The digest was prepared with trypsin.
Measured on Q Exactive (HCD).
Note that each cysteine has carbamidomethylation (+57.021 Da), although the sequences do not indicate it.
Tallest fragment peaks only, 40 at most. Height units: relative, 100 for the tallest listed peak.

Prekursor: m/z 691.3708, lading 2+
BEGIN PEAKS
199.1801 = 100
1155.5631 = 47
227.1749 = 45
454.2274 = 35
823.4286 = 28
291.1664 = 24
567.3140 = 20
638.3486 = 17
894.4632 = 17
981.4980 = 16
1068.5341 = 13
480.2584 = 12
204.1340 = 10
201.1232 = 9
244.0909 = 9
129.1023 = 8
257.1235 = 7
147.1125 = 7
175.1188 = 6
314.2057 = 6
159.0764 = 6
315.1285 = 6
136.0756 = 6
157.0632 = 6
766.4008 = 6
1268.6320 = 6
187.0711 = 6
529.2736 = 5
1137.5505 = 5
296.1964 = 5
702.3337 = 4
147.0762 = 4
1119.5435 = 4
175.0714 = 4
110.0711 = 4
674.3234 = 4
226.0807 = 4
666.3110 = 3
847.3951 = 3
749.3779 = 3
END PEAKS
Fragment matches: {"y1-H2O": 129.1023, "Imm-Y": 136.0756, "internal SS-CO": 147.0762, "y1": 147.1125, "internal SA": 159.0764, "internal SS": 175.0714, "a2": 199.1801, "internal LS": 201.1232, "y2": 204.1340, "b2": 227.1749, "internal AGQ": 257.1235, "y3": 291.1664, "b3-H2O": 296.1964, "b3": 314.2057, "y4": 454.2274, "y5": 567.3140, "y6": 638.3486, "y7-NH3": 749.3779, "y7": 766.4008, "y8": 823.4286, "y9": 894.4632, "y10": 981.4980, "y11": 1068.5341, "y12-H2O": 1137.5505, "y12": 1155.5631, "y13": 1268.6320}
Possible identities:
* ILSSSAGQALYSGK [high]
Modified residues: none
Error: +1.6 ppm
Order not shown by the fragments: none